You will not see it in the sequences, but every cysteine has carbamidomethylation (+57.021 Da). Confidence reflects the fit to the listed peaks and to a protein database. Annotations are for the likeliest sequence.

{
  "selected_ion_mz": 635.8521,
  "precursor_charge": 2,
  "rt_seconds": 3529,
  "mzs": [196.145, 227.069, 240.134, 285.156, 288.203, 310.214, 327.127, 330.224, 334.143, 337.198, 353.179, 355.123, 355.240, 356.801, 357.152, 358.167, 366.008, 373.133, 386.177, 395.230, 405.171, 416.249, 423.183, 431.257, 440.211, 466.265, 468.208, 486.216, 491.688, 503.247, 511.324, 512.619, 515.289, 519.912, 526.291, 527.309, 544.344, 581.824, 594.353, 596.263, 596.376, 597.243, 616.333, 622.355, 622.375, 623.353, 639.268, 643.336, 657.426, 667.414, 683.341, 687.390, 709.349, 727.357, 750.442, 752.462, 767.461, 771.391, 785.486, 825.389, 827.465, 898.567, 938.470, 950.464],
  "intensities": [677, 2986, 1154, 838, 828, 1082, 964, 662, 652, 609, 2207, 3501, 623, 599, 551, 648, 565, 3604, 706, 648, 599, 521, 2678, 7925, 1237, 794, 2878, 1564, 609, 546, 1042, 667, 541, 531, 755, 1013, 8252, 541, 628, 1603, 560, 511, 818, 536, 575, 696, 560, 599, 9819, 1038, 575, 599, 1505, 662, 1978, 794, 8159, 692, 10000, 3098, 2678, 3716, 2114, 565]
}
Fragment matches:
431.257: y4
544.344: y5
657.426: y6
785.486: y7
898.567: y8
373.133: b3
486.216: b4
727.357: b6
355.123: b3-H2O
468.208: b4-H2O
596.263: b5-H2O
597.243: b5-NH3
709.349: b6-H2O
285.156: int(IGN)
Best match: EDQIQLIGNLK
Match probability: 99%
Monoisotopic mass: 1269.6929 Da | Bonds covered: 5 of 10 | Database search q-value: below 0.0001 | Neutral mass: 1269.690 Da | Stretches of unproven order: E1-Q3, G8-K11

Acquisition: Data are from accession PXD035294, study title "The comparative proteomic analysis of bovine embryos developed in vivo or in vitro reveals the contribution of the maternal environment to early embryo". Material from Bos taurus was analysed. Recorded for this sample: material: pool of 4 embryos; time: 4-6 cell stage. Digest: trypsin. Measured on timsTOF.